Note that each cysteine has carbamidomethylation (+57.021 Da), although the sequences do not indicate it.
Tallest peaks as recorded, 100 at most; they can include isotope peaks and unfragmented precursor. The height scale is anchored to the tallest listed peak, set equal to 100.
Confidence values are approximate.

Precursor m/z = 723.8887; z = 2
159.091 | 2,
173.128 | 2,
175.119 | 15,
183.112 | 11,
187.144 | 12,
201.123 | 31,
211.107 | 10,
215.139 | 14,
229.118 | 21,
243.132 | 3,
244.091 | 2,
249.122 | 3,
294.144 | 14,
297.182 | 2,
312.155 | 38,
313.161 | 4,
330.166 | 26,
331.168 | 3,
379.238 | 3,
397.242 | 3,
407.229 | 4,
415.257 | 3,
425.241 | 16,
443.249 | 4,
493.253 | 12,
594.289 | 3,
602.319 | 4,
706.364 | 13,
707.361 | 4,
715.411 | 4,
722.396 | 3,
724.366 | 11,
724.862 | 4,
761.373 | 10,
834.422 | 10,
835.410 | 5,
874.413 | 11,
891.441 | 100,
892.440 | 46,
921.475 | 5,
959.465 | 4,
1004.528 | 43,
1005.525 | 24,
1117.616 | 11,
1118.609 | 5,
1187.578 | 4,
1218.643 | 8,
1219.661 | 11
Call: EVTLLGQNVNGFR [secure]
Modifications: none
Molecular formula: C63H103N19O20
Calculated mass: 1445.7627 Da
Error: +0.1 ppm
Backbone bonds with an ion: 8 of 12
Protein: tRNA-2-methylthio-N(6)-dimethylallyladenosine synthase (miaB, Q51470)
Taxon: Pseudomonas aeruginosa
Measured neutral mass: 1445.763 Da
Residues the ladder does not order: E1-V2, N8-V9, N10-F12
Fragment assignments: y1 = 175.119, int TL-CO = 187.144, a2 = 201.123, b2-H2O = 211.107, int TL = 215.139, b2 = 229.118, b3-H2O = 312.155, b3-H2O iso1 = 313.161, b3 = 330.166, b3 iso1 = 331.168, a4 = 415.257, b4-H2O = 425.241, b4 = 443.249, y4 = 493.253, y6 = 706.364, y6 iso1 = 707.361, y7 = 834.422, y8-NH3 = 874.413, y8 = 891.441, y8 iso1 = 892.440, y9 = 1004.528, y9 iso1 = 1005.525, y10 = 1117.616

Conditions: This one is from Pseudomonas aeruginosa PAO1. Sample conditions: material: cells; medium: M9 minimal medium; time: 16 h (mid-log phase). Peptides were produced with trypsin as the protease. Which instrument? Q Exactive.